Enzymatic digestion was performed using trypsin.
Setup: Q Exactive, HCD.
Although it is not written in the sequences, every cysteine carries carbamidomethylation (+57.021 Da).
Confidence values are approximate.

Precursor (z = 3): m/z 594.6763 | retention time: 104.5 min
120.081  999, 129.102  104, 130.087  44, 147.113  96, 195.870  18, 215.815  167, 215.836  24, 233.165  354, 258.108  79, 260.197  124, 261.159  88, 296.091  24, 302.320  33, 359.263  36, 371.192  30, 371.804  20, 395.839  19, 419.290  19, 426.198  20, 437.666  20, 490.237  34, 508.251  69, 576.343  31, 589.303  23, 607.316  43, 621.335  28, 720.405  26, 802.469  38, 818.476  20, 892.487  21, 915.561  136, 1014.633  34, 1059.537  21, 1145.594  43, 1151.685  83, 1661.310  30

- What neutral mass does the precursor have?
  1781.007 Da, from (m/z − 1.00728) × 3.

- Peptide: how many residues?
  Number of residues: 15.

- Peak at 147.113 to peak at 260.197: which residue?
  Gap of 113.084 observed, consistent with residue mass 113.084 for leucine or isoleucine (L/I).

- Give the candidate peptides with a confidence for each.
    FLEQIHVLENSLVLK (confidence 0.99)

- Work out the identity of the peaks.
  147.11: y1; 260.20: y2; 359.26: y3; 802.47: y7; 915.56: y8; 1014.63: y9; 1151.69: y10; 576.34: y10(2+); 261.16: b2; 129.10: y1-H2O; 130.09: y1-NH3; 233.17: a2; 258.11: EQ internal; 371.19: LEQ internal; 508.25: EQIH internal; 120.08: immonium F